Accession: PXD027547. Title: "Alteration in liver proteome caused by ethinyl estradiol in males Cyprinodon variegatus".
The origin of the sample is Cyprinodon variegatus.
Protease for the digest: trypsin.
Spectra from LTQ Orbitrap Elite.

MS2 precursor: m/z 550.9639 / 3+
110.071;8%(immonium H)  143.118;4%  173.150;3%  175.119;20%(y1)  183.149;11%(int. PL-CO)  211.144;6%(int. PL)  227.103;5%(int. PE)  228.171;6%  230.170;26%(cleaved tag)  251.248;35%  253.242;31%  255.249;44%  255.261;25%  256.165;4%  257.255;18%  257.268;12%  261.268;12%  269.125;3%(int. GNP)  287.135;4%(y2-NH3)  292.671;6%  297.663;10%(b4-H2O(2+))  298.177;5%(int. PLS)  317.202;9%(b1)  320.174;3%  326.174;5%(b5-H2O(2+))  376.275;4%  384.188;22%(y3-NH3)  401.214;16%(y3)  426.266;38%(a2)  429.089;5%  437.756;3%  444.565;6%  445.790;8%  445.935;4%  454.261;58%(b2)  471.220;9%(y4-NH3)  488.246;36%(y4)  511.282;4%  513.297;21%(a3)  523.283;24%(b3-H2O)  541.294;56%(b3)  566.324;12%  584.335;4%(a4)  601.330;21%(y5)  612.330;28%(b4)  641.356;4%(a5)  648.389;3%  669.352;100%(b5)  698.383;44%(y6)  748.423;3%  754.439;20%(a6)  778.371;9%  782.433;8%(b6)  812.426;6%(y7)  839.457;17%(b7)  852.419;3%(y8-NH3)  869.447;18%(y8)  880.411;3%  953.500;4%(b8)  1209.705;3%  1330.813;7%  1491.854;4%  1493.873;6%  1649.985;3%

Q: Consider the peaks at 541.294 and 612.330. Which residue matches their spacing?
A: Observed 71.036, residue mass 71.037, matched to alanine (A).

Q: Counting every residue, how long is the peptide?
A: Residues: 14.

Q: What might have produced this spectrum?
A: [TMT6plex]-SHSAGLGNPLSPER (99%)

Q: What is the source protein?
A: Histidine ammonia-lyase (A0A3Q2DZE0), residues 193 to 206.

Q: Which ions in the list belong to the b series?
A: b1, b2, b3, b4, b5, b6, b7 and b8.

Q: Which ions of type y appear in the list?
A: y1, y3, y4, y5, y6, y7 and y8.